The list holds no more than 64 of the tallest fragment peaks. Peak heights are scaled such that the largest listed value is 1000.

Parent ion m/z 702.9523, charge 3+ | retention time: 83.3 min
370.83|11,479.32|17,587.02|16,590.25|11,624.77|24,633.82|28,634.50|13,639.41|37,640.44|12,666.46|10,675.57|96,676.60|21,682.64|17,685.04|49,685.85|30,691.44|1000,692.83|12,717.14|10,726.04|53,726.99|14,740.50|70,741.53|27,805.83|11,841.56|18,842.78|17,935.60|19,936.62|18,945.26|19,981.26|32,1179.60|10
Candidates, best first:
* SLGEC[Propionamide]C[Carbamidomethyl]DVEDSTTC[Carbamidomethyl]FNAK [very low, 35%]
* other [moderate, 65%]
Neutral mass: 2105.835 Da
Identified fragments: b11-H2O++ 624.77 | b11++ 633.82 | y5 639.41 | y5 isotope 640.44 | b12-H2O++ 675.57 | b13-H2O++ 726.04 | y6 740.50 | y6 isotope 741.53 | b17++ 981.26 | b10 1179.60

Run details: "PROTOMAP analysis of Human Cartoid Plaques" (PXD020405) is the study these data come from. Sample organism: Homo sapiens. Sample details: material: carotid atherosclerotic plaque tissue; clinical group: carotid atherosclerosis; method: SDS-PAGE in-gel tryptic digest, label-free LC-MS/MS; fraction: gel band 10. Proteolytic enzyme: trypsin. Fragmentation method: CID. Low-resolution MS/MS; allow 0.5 m/z on fragment masses.